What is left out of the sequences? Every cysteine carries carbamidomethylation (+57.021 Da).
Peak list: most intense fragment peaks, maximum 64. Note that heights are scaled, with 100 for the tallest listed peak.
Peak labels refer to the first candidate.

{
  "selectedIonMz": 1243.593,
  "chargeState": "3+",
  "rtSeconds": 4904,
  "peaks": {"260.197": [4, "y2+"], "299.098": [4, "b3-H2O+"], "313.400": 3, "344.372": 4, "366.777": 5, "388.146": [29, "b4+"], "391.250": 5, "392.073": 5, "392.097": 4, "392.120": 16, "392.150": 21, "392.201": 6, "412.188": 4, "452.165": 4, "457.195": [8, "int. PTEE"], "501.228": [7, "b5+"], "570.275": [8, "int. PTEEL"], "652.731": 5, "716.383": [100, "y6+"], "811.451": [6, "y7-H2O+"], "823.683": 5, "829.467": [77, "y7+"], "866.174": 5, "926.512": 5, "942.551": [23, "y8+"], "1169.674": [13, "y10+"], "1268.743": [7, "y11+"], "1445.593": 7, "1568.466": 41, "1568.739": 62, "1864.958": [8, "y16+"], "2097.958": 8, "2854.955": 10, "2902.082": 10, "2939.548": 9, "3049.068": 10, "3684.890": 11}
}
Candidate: DSNAISSDTASSLSDDGQLTCFSTVNLILPTEELK [90%]
Modifications: only the fixed ones
Formula: C156H254N40O63S
Theoretical neutral mass: 3727.7622 Da
Matched intensity: 53%
Cleavages seen: 9 of 34
Protein: Dynactin subunit 4 (G4VLH7)
Position in protein: 419-453
Observed mass: 3727.757 Da

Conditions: The specimen is from Schistosoma mansoni. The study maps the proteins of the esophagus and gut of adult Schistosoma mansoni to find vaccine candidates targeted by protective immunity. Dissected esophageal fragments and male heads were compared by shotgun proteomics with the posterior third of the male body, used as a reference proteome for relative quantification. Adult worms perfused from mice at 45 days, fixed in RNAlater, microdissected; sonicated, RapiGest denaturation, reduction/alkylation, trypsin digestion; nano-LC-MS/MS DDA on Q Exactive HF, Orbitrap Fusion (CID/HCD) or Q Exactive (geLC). The protease used was trypsin.